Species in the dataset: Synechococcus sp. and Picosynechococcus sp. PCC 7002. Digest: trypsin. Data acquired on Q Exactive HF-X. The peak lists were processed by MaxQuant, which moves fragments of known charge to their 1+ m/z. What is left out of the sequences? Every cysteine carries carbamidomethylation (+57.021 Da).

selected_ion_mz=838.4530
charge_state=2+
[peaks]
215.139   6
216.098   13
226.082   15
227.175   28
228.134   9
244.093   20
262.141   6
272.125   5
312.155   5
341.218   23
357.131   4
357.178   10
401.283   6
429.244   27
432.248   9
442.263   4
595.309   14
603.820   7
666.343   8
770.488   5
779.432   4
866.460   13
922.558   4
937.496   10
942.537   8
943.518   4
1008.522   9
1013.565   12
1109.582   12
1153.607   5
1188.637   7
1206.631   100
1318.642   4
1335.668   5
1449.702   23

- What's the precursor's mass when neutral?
  1674.891 Da = 2 × (m/z − 1.00728).

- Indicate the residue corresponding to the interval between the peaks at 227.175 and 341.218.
  Here the gap is 114.043, a match for asparagine (N) with its residue mass of 114.043.

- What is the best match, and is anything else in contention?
  1. IINEPTAASLAYGIDK (0.90)

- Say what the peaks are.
  NE-CO internal = 216.10; NE-H2O internal = 226.08; b2 = 227.18; IN internal = 228.13; NE internal = 244.09; y2 = 262.14; b3 = 341.22; INE internal = 357.18; y4 = 432.25; y5 = 595.31; y12²⁺ = 603.82; y6 = 666.34; y7 = 779.43; y8 = 866.46; y9 = 937.50; y10 = 1008.52; y11 = 1109.58; y12 = 1206.63; y13-NH3 = 1318.64; y13 = 1335.67; y14 = 1449.70

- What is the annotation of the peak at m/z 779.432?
  mz=779.432; ion=y7; description=the last 7 residues (LAYGIDK), charge 1+